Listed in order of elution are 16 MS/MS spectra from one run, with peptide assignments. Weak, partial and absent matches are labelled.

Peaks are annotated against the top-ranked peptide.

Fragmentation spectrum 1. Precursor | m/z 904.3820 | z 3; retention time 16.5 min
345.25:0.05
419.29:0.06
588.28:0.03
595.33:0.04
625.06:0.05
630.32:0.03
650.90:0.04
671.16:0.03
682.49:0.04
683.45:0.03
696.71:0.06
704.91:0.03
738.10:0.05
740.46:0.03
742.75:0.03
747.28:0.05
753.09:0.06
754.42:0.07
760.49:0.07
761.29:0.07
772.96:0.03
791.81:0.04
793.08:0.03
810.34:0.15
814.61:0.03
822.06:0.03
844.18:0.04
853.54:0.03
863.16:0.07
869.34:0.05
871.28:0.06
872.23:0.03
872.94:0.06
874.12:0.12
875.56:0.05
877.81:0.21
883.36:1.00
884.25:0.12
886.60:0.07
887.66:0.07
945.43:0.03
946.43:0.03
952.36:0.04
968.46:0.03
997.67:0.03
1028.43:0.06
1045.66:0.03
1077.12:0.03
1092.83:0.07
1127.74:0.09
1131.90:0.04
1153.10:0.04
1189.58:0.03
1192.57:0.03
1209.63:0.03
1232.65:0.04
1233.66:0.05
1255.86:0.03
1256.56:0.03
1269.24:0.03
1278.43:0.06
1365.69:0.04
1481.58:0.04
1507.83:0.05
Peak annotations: y7 at 945.43, y11(2+) at 740.46, b1 at 345.25, b3 at 595.33, b6 at 997.67, b10(2+) at 760.49, b11(2+) at 810.34, b12(2+) at 883.36
Candidate sequences:
- [TMT6plex]-DLHQNC[Carbamidomethyl]PHC[Carbamidomethyl]QVM[Oxidation]YC[Carbamidomethyl]SAEC[Carbamidomethyl]R via the M+1 peak (98%)
PTMs: a TMT 6/10/11-plex tag on the N-terminus, carbamidomethylation on C6, carbamidomethylation on C9, oxidation on M12, carbamidomethylation on C14 and carbamidomethylation on C18
Share of listed intensity explained: 33%
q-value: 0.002
Protein's organism: Homo sapiens

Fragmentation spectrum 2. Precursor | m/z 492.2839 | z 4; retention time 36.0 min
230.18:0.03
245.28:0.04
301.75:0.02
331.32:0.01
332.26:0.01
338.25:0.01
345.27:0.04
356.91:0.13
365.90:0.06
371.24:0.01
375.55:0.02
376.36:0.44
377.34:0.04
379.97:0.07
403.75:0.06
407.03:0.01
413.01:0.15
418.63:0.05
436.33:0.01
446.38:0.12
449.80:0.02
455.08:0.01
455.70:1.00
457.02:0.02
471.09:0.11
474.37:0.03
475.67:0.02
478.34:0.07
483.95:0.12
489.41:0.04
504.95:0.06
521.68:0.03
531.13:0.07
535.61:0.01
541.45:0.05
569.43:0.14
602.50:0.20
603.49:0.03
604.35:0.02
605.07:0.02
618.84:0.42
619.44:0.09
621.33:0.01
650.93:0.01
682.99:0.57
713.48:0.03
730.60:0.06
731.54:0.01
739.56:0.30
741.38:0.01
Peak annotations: y1 at 376.36, y2 at 489.41, y2(2+) at 245.28, y3 at 602.50, y4 at 730.60, b1 at 345.27, b7(2+) at 504.95, b8(2+) at 569.43, b9(2+) at 618.84, b9(3+) at 413.01, b10(2+) at 682.99, b10(3+) at 455.70, b11(2+) at 739.56, y4-NH3 at 713.48, y6-H2O(2+) at 471.09, y1 iso1 at 377.34, y3 iso1 at 603.49, y4 iso1 at 731.54
Candidate sequences:
- [TMT6plex]-N[Deamidated]GERPSHEVQIIK[TMT6plex] (98%)
PTMs: a TMT 6/10/11-plex tag on the N-terminus, deamidation on N1 and a TMT 6/10/11-plex tag on K13
Precursor mass error: +0.8 ppm
Share of listed intensity explained: 75%
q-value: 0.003
Protein's organism: Homo sapiens

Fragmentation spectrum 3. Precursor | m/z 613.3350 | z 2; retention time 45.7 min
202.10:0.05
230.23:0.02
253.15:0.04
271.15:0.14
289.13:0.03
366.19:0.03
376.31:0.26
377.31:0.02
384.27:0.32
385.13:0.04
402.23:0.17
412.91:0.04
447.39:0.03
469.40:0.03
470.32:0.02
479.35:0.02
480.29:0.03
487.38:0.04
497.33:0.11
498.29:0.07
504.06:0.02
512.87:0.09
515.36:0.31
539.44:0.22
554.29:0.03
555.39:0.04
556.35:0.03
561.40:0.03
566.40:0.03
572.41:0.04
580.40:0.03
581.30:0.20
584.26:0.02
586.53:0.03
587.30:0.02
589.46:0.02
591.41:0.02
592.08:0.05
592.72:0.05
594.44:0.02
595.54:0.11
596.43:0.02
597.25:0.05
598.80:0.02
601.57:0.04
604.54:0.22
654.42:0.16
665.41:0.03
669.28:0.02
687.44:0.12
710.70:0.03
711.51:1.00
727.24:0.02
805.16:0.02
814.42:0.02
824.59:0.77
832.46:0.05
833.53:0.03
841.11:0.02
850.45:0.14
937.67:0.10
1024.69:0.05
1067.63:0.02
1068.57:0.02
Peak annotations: y1 at 376.31, y2 at 539.44, y3 at 654.42, y4 at 711.51, y5 at 824.59, y5(2+) at 412.91, y6 at 937.67, y6(2+) at 469.40, y7 at 1024.69, y7(2+) at 512.87, b2 at 202.10, b3 at 289.13, b4 at 402.23, b5 at 515.36, b6 at 572.41, b7 at 687.44, b8 at 850.45, b3-H2O at 271.15, b4-H2O at 384.27, b5-H2O at 497.33, b6-H2O at 554.29, b6-NH3 at 555.39, b8-H2O at 832.46, a5 at 487.38, precursor-H2O(2+) at 604.54, y1 iso1 at 377.31, b4-H2O iso1 at 385.13
Candidate sequences:
- NSSIIGDYK[TMT6plex] (99%)
PTMs: a TMT 6/10/11-plex tag on K9
Precursor mass error: +0.1 ppm
Share of listed intensity explained: 78%
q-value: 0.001
Protein's organism: Homo sapiens

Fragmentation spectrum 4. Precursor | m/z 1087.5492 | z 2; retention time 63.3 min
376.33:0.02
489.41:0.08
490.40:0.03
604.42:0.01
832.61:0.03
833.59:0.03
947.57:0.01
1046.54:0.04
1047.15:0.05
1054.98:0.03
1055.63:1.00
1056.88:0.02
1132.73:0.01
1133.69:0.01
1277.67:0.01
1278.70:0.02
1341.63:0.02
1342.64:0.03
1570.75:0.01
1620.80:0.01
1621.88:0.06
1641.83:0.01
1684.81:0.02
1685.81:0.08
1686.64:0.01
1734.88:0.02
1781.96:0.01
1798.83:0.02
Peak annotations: y1 at 376.33, y2 at 489.41, y3 at 604.42, y5 at 832.61, y6 at 947.57, b11 at 1341.63, b14 at 1684.81, y2 iso1 at 490.40
Candidate sequences:
- [TMT6plex]-VGM[Oxidation]GSSYNGQDEVDIK[TMT6plex] via the M+1 peak (50%)
- [TMT6plex]-VGM[Oxidation]GSSYN[Deamidated]GQDEVDIK[TMT6plex] (40%)
Deamidation and a 13C precursor both add about 1 Da.
Protein's organism: Homo sapiens

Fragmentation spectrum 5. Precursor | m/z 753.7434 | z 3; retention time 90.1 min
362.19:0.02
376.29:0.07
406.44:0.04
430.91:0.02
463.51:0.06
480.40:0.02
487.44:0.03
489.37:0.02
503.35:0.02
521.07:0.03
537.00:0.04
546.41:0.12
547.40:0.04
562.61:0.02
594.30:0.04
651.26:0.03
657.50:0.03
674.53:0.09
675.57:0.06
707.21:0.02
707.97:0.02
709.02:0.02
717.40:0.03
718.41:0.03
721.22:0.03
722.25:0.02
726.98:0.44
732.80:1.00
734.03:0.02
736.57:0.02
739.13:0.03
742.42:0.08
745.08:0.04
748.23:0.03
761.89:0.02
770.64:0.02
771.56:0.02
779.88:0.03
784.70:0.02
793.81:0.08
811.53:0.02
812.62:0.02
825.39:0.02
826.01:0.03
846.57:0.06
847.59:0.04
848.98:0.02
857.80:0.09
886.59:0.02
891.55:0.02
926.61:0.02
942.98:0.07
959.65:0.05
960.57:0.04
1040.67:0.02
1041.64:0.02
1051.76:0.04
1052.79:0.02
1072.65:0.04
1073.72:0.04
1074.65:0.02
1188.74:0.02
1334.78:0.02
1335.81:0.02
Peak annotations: y1 at 376.29, y3 at 546.41, y4 at 674.53, y5 at 811.53, y5(2+) at 406.44, y6 at 926.61, y7 at 1040.67, y8(2+) at 594.30, b5 at 717.40, b6 at 846.57, b7 at 959.65, b8 at 1072.65, b8(2+) at 537.00, b13(2+) at 857.80, y4-NH3 at 657.50, y3 iso1 at 547.40, b6 iso1 at 847.59, y7 iso1 at 1041.64, b8 iso1 at 1073.72
Candidate sequences:
- [TMT6plex]-DVSSVELLM[Oxidation]NN[Deamidated]HQGIK[TMT6plex] (45%)
- [TMT6plex]-DVSSVELLM[Oxidation]N[Deamidated]NHQGIK[TMT6plex] (45%)
- [TMT6plex]-DVSSVELLM[Oxidation]NNHQ[Deamidated]GIK[TMT6plex] (5%)
The doubt is over which residue is modified.
Protein's organism: Homo sapiens

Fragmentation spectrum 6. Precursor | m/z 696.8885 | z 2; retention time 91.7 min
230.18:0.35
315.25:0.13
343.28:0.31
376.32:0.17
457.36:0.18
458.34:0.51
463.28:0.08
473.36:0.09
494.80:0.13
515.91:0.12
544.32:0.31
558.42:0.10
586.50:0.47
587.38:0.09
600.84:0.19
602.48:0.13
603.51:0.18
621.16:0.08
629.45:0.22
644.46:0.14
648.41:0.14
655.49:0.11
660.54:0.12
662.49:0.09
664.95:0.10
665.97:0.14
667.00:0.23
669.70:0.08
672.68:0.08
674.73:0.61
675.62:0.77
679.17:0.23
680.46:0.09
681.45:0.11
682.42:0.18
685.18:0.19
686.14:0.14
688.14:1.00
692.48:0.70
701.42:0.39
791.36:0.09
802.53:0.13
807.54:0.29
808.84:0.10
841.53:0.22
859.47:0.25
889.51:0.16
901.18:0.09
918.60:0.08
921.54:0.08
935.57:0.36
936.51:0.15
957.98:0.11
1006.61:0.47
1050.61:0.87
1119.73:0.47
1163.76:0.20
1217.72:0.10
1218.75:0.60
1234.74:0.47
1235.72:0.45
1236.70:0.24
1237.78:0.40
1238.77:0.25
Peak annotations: y6 at 692.48, y7 at 807.54, y8 at 935.57, y9 at 1050.61, b1 at 343.28, b2 at 458.34, b3 at 586.50, b4 at 701.42, b6 at 859.47, b7 at 1006.61, b8 at 1119.73, b9 at 1218.75, b6-H2O at 841.53, a1 at 315.25, a3 at 558.42, precursor-H2O(2+) at 688.14, b3 iso1 at 587.38, y8 iso1 at 936.51
Candidate sequences:
- [TMT6plex]-IN[Deamidated]QDGTFLVR (90%)
- [TMT6plex]-INQ[Deamidated]DGTFLVR (10%)
The doubt is over which residue is modified.
PTMs: a TMT 6/10/11-plex tag on the N-terminus and deamidation on N2
Precursor mass error: +0.9 ppm
Share of listed intensity explained: 46%
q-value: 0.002
Protein's organism: Homo sapiens

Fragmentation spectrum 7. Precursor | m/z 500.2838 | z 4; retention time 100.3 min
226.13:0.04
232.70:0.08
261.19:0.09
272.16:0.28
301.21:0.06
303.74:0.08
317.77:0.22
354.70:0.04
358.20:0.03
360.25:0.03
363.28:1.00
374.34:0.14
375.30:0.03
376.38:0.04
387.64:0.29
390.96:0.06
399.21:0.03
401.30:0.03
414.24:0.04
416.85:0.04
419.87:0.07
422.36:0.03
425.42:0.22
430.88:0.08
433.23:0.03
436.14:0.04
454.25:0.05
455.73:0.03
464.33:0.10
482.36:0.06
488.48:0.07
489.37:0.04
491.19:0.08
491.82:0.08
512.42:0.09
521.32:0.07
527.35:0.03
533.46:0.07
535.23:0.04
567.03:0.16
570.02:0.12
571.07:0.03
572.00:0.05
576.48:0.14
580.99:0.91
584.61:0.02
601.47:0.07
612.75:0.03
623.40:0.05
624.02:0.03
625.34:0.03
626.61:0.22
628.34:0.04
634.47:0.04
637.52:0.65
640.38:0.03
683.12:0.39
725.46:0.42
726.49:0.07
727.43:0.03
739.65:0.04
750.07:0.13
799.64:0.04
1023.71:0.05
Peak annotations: y2 at 272.16, y3 at 401.30, y6 at 725.46, y6(2+) at 363.28, y7(2+) at 419.87, y8(2+) at 488.48, y9(2+) at 570.02, y10(2+) at 626.61, y11(2+) at 683.12, y12(2+) at 739.65, b2 at 464.33, b3 at 521.32, b3(2+) at 261.19, b4 at 634.47, b4(2+) at 317.77, b5(2+) at 374.34, b7 at 1023.71, b8(2+) at 580.99, b8(3+) at 387.64, b9(2+) at 637.52, b9(3+) at 425.42, b11(2+) at 750.07, b12(2+) at 799.64, b13(3+) at 576.48, y4-H2O at 482.36, b7(2+) or y13(3+) at 512.42, y6 iso1 at 726.49
Candidate sequences:
- [TMT6plex]-D[Dehydrated]HGLLIYHIPQVEPR (85%)
PTMs: a TMT 6/10/11-plex tag on the N-terminus and dehydration on D1
Precursor mass error: +0.6 ppm
Share of listed intensity explained: 78%
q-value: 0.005
Protein's organism: Homo sapiens

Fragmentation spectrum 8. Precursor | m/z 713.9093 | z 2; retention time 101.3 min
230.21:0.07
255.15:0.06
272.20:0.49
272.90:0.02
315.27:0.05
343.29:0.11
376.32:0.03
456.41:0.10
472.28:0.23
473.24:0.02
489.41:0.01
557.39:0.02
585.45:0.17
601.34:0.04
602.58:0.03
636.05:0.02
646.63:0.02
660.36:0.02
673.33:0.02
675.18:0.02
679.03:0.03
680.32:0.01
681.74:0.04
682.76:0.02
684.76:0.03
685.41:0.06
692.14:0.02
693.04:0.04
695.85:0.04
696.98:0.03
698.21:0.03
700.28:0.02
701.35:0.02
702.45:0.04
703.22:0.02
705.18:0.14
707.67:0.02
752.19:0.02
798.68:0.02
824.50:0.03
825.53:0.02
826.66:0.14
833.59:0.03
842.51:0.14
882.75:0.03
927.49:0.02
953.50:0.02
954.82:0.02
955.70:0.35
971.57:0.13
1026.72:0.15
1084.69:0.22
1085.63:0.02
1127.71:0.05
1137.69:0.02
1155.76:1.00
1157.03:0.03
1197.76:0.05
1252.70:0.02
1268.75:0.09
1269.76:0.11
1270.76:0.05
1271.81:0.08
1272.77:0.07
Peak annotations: y2 at 272.20, y4 at 472.28, y5 at 601.34, y7 at 842.51, y8 at 971.57, y9 at 1084.69, b1 at 343.29, b2 at 456.41, b3 at 585.45, b5 at 826.66, b6 at 955.70, b7 at 1026.72, b8 at 1155.76, y2-NH3 at 255.15, y7-H2O at 824.50, b8-H2O at 1137.69, a1 at 315.27, a8 at 1127.71, precursor-H2O(2+) at 705.18, y4 iso1 at 473.24, y9 iso1 at 1085.63
Candidate sequences:
- [TMT6plex]-LLEQIEAEPR (99%)
PTMs: a TMT 6/10/11-plex tag on the N-terminus
Precursor mass error: +0.7 ppm
Share of listed intensity explained: 72%
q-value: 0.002
Protein's organism: Homo sapiens

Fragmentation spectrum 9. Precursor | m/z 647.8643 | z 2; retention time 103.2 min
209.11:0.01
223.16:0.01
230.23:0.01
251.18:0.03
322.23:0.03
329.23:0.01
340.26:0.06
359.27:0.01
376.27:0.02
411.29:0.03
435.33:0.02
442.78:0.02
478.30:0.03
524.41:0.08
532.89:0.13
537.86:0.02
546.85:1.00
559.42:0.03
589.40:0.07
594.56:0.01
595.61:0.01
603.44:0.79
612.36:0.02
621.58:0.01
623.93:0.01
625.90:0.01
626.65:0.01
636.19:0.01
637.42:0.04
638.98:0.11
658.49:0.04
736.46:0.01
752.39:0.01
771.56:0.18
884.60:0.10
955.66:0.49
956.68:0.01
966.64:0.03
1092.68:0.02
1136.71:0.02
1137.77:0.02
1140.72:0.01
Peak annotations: y3 at 340.26, y4 at 411.29, y5 at 524.41, b3 at 559.42, b5 at 771.56, b6 at 884.60, b7 at 955.66, b8 at 1092.68, b8(2+) at 546.85, b9(2+) at 603.44, y3-H2O at 322.23, b8-H2O(2+) at 537.86, precursor-H2O(2+) at 638.98, b7 iso1 at 956.68
Candidate sequences:
- [TMT6plex]-ELSPDIAHLA (99%)
PTMs: a TMT 6/10/11-plex tag on the N-terminus
Precursor mass error: +0.7 ppm
Share of listed intensity explained: 82%
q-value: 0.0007
Protein's organism: Homo sapiens

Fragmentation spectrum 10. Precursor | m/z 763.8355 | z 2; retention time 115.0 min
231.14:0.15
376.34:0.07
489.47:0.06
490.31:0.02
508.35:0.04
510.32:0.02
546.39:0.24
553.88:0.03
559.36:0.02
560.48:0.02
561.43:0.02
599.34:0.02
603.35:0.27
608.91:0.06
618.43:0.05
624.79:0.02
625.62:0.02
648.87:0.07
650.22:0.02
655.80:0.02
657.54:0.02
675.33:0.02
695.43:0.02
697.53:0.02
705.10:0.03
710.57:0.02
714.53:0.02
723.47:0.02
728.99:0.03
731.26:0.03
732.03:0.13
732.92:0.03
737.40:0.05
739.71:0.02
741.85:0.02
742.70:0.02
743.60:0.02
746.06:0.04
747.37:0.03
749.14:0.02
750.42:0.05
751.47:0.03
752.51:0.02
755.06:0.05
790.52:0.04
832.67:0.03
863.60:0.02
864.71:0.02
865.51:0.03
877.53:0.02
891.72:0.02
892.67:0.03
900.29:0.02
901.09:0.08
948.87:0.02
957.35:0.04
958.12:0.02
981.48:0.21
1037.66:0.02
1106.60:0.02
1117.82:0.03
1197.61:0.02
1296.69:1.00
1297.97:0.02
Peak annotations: y2 at 231.14, y6 at 737.40, y8 at 981.48, b3 at 546.39, b5 at 790.52, b6 at 877.53, b7 at 1037.66, b8 at 1197.61, b9 at 1296.69, precursor-H2O(2+) at 755.06
Candidate sequences:
- [TMT6plex]-C[Carbamidomethyl]GVPFSC[Carbamidomethyl]C[Carbamidomethyl]VPD (99%)
PTMs: a TMT 6/10/11-plex tag on the N-terminus, carbamidomethylation on C1, carbamidomethylation on C7 and carbamidomethylation on C8
Precursor mass error: -0.1 ppm
Share of listed intensity explained: 48%
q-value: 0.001
Protein's organism: Homo sapiens

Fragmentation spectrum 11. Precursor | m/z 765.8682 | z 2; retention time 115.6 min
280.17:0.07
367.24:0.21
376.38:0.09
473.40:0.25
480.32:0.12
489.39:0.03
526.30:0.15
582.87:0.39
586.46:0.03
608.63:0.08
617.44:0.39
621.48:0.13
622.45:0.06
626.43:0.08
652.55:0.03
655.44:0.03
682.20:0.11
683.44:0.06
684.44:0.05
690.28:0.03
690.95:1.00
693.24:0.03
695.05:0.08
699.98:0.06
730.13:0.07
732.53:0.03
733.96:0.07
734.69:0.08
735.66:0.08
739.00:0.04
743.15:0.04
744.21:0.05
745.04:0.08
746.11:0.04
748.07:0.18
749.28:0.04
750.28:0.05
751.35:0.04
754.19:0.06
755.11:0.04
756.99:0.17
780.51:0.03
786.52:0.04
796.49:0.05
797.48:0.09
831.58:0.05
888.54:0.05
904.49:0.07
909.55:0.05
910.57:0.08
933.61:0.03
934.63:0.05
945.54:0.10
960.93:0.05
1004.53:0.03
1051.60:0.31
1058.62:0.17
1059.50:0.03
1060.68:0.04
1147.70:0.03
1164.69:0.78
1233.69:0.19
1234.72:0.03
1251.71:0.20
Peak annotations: y2 at 280.17, y3 at 367.24, y4 at 480.32, b6 at 831.58, b7 at 888.54, b8 at 1051.60, b9 at 1164.69, b10 at 1251.71, y5-NH3 at 626.43, y7-H2O at 796.49, y7-NH3 at 797.48, b9-NH3 at 1147.70, b10-H2O at 1233.69, precursor-H2O(2+) at 756.99
Candidate sequences:
- [TMT6plex]-VDTDGNGYISFN (80%)

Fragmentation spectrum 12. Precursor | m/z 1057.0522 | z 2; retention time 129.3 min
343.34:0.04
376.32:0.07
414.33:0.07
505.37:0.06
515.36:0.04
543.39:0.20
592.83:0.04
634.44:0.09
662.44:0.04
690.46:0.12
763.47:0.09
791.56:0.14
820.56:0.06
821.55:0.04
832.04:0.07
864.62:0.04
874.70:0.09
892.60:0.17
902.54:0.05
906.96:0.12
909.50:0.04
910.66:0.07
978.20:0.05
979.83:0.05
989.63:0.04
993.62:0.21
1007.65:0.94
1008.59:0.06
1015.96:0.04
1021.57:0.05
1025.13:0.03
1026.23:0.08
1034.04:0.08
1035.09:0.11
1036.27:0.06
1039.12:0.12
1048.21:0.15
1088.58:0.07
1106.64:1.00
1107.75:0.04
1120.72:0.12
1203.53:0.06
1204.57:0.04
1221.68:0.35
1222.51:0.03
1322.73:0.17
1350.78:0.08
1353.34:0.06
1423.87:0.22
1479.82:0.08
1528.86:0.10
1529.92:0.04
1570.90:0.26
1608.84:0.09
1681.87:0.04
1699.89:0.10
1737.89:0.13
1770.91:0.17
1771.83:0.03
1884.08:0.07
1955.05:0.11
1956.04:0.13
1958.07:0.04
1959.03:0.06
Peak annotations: y1 at 376.32, y2 at 505.37, y3 at 634.44, y4 at 763.47, y6 at 993.62, y7 at 1106.64, y8 at 1221.68, y9 at 1322.73, y10 at 1423.87, y11 at 1570.90, y12 at 1699.89, y13 at 1770.91, b1 at 343.34, b2 at 414.33, b3 at 543.39, b4 at 690.46, b5 at 791.56, b7 at 1007.65, b8 at 1120.72, b10 at 1350.78, b11 at 1479.82, b12 at 1608.84, b13 at 1737.89, y7-H2O at 1088.58, y12-H2O at 1681.87, b6-H2O at 874.70, b7-H2O at 989.63, a3 at 515.36, a4 at 662.44, a6 at 864.62, b6 or y5 at 892.60, precursor-H2O(2+) at 1048.21, b7 iso1 at 1008.59, y7 iso1 at 1107.75, y8 iso1 at 1222.51, y13 iso1 at 1771.83
Candidate sequences:
- [TMT6plex]-IAEFTTN[Deamidated]LTEEEEK[TMT6plex] (99%)
PTMs: a TMT 6/10/11-plex tag on the N-terminus, deamidation on N7 and a TMT 6/10/11-plex tag on K14
Precursor mass error: +0.9 ppm
Share of listed intensity explained: 75%
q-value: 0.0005
Protein's organism: Homo sapiens

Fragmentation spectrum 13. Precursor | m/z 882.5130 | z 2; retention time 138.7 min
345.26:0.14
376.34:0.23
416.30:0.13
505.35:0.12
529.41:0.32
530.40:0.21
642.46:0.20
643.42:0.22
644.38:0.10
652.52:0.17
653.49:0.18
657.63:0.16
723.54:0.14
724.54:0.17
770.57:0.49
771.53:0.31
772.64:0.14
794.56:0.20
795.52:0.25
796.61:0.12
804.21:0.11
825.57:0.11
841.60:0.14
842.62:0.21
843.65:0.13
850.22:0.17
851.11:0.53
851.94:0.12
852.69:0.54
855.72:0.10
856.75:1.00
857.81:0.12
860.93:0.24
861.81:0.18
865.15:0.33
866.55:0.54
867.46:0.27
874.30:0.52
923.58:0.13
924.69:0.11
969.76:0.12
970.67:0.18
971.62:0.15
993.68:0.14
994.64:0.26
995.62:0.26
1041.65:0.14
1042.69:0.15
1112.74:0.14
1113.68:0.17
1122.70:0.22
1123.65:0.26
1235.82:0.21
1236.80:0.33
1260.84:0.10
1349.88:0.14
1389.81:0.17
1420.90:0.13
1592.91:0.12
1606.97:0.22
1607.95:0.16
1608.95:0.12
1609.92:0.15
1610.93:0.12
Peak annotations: y1 at 376.34, y2 at 505.35, y3 at 652.52, y4 at 723.54, y5 at 794.56, y6 at 923.58, y7 at 994.64, y8 at 1122.70, y9 at 1235.82, b1 at 345.26, b2 at 416.30, b3 at 529.41, b4 at 642.46, b5 at 770.57, b6 at 841.60, b7 at 970.67, b8 at 1041.65, b9 at 1112.74, b5 iso1 at 771.53
Candidate sequences:
- [TMT6plex]-DALLQAQ[Deamidated]AAFEK[TMT6plex] (80%)
- [TMT6plex]-DALLQ[Deamidated]AQAAFEK[TMT6plex] (5%)
Protein's organism: Homo sapiens

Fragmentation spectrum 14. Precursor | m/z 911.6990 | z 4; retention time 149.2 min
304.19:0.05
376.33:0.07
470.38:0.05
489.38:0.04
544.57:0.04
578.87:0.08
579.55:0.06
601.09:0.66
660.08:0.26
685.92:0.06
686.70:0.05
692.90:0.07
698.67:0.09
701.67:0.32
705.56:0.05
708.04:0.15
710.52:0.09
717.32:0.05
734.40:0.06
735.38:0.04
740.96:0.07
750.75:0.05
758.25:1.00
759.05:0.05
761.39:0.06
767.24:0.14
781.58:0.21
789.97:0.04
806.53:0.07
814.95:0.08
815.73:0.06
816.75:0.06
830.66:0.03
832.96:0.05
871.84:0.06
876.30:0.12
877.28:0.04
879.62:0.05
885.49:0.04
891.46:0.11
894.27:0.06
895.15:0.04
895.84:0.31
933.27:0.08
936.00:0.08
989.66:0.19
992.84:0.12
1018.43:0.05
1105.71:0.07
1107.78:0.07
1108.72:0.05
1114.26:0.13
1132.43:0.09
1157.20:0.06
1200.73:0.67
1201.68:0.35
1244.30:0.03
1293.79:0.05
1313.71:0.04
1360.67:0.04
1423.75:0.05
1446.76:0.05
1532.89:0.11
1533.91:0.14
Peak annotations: y2 at 304.19, y6 at 734.40, y9 at 1018.43, y19(3+) at 758.25, y21(2+) at 1244.30, b6(2+) at 578.87, b8(2+) at 685.92, b10(2+) at 814.95, b13(2+) at 992.84, b14(3+) at 708.04, b22(3+) at 989.66, b25(3+) at 1114.26, y6-NH3 at 717.32, y6 iso1 at 735.38
Candidate sequences:
- [TMT6plex]-LK[TMT6plex]PLMDVDEEIQNHVM[Oxidation]EENGIGEEDER via the M+1 peak (95%)
PTMs: a TMT 6/10/11-plex tag on the N-terminus, a TMT 6/10/11-plex tag on K2 and oxidation on M16
Share of listed intensity explained: 27%
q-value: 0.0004
Protein's organism: Homo sapiens

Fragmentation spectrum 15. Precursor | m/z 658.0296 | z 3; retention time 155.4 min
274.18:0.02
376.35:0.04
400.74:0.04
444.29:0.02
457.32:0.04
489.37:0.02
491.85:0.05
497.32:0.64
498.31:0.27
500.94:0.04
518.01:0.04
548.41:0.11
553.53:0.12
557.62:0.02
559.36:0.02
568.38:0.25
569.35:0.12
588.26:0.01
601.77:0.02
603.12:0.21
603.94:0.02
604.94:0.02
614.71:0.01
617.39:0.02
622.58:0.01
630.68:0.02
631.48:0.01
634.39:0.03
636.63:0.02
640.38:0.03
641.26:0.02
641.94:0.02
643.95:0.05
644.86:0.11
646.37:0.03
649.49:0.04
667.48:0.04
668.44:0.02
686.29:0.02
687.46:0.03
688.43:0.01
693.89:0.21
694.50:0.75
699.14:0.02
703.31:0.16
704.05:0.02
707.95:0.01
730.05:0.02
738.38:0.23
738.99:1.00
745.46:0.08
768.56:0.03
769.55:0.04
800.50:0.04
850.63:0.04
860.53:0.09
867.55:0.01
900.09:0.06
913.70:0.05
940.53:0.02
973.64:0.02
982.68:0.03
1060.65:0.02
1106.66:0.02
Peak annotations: y5 at 497.32, y6 at 568.38, y7 at 667.48, y8 at 768.56, y9 at 867.55, b5 at 687.46, b9(2+) at 553.53, b10(2+) at 603.12, b12(2+) at 703.31, b13(2+) at 738.38, y7-H2O at 649.49, y14(2+) or b12-H2O(2+) at 693.89, y5 iso1 at 498.31, y6 iso1 at 569.35, y7 iso1 at 668.44, b5 iso1 at 688.43
Candidate sequences:
- [TMT6plex]-S[Formyl]SGPTSLFAVTVAPPGAR (15%)
- [TMT6plex]-SS[Formyl]GPTSLFAVTVAPPGAR (15%)
The doubt is over which residue is modified.

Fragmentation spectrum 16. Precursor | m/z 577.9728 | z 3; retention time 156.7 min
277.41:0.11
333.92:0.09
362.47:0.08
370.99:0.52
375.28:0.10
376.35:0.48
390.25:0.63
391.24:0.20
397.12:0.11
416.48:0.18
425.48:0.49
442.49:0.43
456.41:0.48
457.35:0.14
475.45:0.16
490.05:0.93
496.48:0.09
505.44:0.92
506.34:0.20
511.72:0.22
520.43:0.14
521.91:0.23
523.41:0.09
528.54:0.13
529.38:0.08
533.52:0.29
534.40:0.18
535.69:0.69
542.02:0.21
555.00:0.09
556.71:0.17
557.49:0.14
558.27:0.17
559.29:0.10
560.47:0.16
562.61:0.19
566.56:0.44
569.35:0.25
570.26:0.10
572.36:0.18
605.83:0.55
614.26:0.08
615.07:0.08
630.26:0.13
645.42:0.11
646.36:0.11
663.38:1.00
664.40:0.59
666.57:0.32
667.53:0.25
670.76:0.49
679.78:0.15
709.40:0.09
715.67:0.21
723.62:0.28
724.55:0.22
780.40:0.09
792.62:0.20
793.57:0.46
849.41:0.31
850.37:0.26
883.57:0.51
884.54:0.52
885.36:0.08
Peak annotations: y3 at 390.25, y6 at 663.38, y7 at 849.41, y7(2+) at 425.48, b2 at 456.41, b4 at 666.57, b5 at 723.62, b6 at 883.57, b6(2+) at 442.49, b7(2+) at 535.69, b11(2+) at 715.67, y8(2+) or y4 at 505.44, precursor-H2O(3+) at 572.36, y3 iso1 at 391.24, b2 iso1 at 457.35
Candidate sequences:
- [TMT6plex]-LLPLGC[Carbamidomethyl]WSADSQR (99%)
PTMs: a TMT 6/10/11-plex tag on the N-terminus and carbamidomethylation on C6
Precursor mass error: -0.6 ppm
Share of listed intensity explained: 38%
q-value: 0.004
Protein's organism: Homo sapiens

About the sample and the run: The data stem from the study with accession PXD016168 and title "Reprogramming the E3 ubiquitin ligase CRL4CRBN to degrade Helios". Material from Homo sapiens was analysed. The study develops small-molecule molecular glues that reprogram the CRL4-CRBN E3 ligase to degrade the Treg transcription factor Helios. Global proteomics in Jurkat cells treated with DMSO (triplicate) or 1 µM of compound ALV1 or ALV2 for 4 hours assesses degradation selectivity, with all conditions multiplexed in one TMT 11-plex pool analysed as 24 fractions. Conditions of this sample: run type: fraction series; strain: Jurkat; material: cells; health: T-cell acute lymphoblastic leukemia cell line; time: 4 hours; tmt channels: vehicle (DMSO) x3, ALV1 1 µM, ALV2 1 µM; fraction: 17. The digestion used trypsin. The mass spectrometer used was Orbitrap Fusion Lumos, with CID as the fragmentation method. MS2 resolution: low (0.5 m/z tolerance).